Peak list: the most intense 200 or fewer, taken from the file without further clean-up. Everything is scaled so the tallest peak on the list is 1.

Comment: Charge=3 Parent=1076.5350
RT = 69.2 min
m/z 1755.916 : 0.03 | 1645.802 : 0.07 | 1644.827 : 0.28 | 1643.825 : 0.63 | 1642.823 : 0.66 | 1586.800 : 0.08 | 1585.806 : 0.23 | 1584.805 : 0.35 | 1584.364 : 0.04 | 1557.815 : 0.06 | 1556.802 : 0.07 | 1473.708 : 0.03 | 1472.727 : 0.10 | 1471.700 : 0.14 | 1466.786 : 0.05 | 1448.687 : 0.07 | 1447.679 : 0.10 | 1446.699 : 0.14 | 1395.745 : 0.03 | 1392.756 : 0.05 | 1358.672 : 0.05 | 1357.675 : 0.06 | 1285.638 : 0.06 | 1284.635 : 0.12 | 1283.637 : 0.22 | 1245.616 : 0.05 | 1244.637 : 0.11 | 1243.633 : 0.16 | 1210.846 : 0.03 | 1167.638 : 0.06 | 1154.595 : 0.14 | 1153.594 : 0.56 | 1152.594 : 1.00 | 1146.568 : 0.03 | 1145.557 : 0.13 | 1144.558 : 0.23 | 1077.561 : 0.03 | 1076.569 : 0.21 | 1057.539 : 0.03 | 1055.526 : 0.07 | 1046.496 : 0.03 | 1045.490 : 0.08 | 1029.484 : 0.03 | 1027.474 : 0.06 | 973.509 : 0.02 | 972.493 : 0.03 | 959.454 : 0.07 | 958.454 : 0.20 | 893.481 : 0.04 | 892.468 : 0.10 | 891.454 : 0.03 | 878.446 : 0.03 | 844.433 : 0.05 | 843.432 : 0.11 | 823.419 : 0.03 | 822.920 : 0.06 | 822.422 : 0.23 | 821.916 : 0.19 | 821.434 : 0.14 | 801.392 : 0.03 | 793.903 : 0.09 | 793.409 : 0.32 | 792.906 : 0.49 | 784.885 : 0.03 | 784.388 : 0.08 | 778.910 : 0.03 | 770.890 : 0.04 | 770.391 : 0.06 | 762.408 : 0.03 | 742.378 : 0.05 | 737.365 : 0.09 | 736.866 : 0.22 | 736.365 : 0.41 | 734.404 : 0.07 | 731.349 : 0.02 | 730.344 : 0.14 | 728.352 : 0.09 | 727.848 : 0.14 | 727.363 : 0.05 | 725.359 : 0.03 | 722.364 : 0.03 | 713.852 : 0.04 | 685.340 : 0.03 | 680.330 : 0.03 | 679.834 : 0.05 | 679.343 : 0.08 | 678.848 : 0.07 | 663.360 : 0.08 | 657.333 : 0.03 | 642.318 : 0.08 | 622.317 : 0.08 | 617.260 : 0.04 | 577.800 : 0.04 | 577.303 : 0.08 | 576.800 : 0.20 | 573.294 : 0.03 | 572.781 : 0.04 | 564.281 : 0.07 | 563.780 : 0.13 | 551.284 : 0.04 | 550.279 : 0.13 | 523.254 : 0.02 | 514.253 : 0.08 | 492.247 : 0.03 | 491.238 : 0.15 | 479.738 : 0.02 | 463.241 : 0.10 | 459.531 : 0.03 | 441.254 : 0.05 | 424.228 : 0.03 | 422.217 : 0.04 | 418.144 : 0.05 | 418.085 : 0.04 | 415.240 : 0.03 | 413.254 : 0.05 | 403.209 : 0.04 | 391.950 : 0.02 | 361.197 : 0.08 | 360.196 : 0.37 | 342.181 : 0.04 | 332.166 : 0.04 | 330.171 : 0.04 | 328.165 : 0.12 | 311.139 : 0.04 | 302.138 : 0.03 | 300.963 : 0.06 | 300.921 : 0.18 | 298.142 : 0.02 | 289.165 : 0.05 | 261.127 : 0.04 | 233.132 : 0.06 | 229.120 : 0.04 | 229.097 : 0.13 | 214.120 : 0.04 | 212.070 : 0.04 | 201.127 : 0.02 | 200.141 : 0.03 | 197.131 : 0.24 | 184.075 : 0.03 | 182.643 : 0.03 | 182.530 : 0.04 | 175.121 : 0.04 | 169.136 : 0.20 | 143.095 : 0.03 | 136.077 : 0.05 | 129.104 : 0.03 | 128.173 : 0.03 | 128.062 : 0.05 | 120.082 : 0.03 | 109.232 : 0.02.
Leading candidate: DRESEILDSVVNNIPVYMPYASALFNNR selected as M+1 (0.90)
Modified residues: none
Molecular formula: C142H220N38O46S
Calculated mass: 3225.5765 Da
Explained intensity: 81%
Bond coverage: 22 of 27
Observed mass: 3226.583 Da (M+1 peak)
Fragment annotation:
y1 +R: 175.121
y2 +N: 289.165
y3 +N: 403.209
y4 +F: 550.279
y5 +L: 663.360
y6 +A: 734.404
y7 +S: 821.434
y8 +A: 892.468
y9 +Y: 1055.526
y10 +P: 1152.594
y10^2+: 576.800
y11 +M: 1283.637
y11^2+: 642.318
y12 +Y: 1446.699
y14 +PV: 1642.823
y14^2+: 821.916
y15 +I: 1755.916
y15^2+: 878.446
b5: 617.260
b6 +I: 730.344
b7 +L: 843.432
b7^2+: 422.217
b8 +D: 958.454
b8^2+: 479.738
b9 +S: 1045.490
b9^2+: 523.254
b10 +V: 1144.558
b10^2+: 572.781
b11 +V: 1243.633
b11^2+: 622.317
b12 +N: 1357.675
b12^2+: 679.343
b13 +N: 1471.700
b13^2+: 736.365
b14 +I: 1584.805
b14^2+: 792.906
b17^2+ +PVY: 972.493
b9-18: 1027.474
b10-18^2+: 563.780
b13-18^2+: 727.363
b13-17^2+: 727.848
b14-17^2+: 784.388
a14: 1556.802
PV-28 internal: 169.136
PV internal: 197.131
LD-28 internal: 201.127
VN internal: 214.120
NN internal: 229.097
LD internal: 229.120
PY-28 internal: 233.132
PY internal: 261.127
DSV internal: 302.138
VNN internal: 328.165
SEI internal: 330.171
PYA internal: 332.166
NNI internal: 342.181
PVY internal: 360.196
PVYM internal: 491.238
imm(F): 120.082
imm(Y): 136.077
PVY internal M+1: 361.197
y4 M+1: 551.284
b10-18^2+ M+1: 564.281
y10^2+ M+1: 577.303
y10^2+ M+2: 577.800
b13-17^2+ M+1: 728.352
b6 M+1: 731.349
b13^2+ M+1: 736.866
b13^2+ M+2: 737.365
b14-17^2+ M+1: 784.885
b14^2+ M+1: 793.409
y14^2+ M+1: 822.422
y14^2+ M+2: 822.920
y14^2+ M+3: 823.419
b7 M+1: 844.433
b8 M+1: 959.454
b9 M+1: 1046.496
b10 M+1: 1145.557
b10 M+2: 1146.568
y10 M+1: 1153.594
y10 M+2: 1154.595
b11 M+1: 1244.637
y11 M+1: 1284.635
y11 M+2: 1285.638
b12 M+1: 1358.672
a14 M+1: 1557.815
b14 M+1: 1585.806
b14 M+2: 1586.800
y14 M+1: 1643.825
y14 M+2: 1644.827

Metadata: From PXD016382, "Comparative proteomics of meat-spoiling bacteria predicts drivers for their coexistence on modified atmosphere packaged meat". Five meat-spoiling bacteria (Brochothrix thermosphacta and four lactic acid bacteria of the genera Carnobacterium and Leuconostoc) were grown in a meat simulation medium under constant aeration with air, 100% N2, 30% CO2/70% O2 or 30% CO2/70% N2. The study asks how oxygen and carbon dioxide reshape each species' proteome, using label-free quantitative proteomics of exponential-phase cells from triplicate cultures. Experimental condition: material: bacterial cells; medium: meat simulation medium; time: exponential growth phase. enzyme=trypsin. Instrument and fragmentation method: Q Exactive HF-X, HCD.